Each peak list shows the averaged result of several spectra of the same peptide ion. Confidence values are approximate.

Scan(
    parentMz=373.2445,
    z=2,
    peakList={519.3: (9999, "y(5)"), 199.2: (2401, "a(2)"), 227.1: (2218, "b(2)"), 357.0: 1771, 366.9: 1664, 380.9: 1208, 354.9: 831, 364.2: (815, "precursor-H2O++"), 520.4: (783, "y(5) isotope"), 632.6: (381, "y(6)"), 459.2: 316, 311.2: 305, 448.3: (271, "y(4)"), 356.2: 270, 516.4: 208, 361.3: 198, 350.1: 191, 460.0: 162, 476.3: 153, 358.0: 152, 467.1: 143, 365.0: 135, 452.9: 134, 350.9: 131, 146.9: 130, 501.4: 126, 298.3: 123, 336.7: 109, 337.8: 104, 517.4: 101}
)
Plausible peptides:
1) IIASLTK (prob. 90%)
2) LIASITK (prob. 5%)
The I/L forms fit the peaks equally well.
Modified residues: none
Matched intensity: 66%
Order taken from the database: S4-K7

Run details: organism=Schizosaccharomyces pombe. Fragmentation | CID. Fragment m/z values are accurate only to about 0.5.